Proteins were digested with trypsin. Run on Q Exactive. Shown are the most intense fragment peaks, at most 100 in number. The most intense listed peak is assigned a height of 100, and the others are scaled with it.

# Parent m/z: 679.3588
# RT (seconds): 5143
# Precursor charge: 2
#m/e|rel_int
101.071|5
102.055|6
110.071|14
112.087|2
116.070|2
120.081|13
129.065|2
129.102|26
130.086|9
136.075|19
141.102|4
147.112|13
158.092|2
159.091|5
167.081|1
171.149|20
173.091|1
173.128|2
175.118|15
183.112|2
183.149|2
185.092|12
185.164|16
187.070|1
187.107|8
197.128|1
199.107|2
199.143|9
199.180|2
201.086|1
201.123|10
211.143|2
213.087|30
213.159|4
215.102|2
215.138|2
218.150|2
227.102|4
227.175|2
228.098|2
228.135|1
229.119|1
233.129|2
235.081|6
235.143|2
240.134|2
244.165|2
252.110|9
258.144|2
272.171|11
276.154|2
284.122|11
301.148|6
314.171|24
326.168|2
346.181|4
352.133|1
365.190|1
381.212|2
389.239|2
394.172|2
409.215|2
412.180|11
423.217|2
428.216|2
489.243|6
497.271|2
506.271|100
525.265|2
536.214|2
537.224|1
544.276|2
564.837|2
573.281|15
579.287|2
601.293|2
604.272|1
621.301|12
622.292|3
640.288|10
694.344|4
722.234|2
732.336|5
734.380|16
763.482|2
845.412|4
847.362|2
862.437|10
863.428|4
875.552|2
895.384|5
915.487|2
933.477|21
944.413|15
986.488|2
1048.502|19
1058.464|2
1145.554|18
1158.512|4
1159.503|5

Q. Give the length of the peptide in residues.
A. 12 residues.

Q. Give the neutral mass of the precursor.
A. Multiplying (m/z − 1.00728) by 2 gives a neutral mass of 1356.703 Da.

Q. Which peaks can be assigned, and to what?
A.
175.118  y1 +R
409.215  y3 +SF
506.271  y4 +P
621.301  y5 +D
734.380  y6 +L
862.437  y7 +Q
933.477  y8 +A
1048.502  y9 +D
1145.554  y10 +P
573.281  y10++
213.159  b2 +VL
158.092  y1-NH3
489.243  y4-NH3
604.272  y5-NH3
845.412  y7-NH3
185.164  a2
284.122  int(PDA)
326.168  int(LPD)
412.180  int(PDAQ)
428.216  int(DAQL)
525.265  int(PDAQL)
640.288  int(PDAQLD)
101.071  Q immonium
112.087  R-NH3 immonium
120.081  F immonium

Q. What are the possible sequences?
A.
1. VLPDAQLDPSFR (99%)

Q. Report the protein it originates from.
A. MACPF domain-containing protein (MEDL_68029, A0A8S3VGB3), residues 164 to 175 (not unique: other genes encoding it, 2).

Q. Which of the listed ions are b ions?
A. b2.

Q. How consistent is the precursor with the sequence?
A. The theoretical value, m/z 679.3592, yields a relative error of -0.5 ppm.

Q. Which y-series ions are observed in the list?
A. y1, y3, y4, y5, y6, y7, y8, y9 and y10.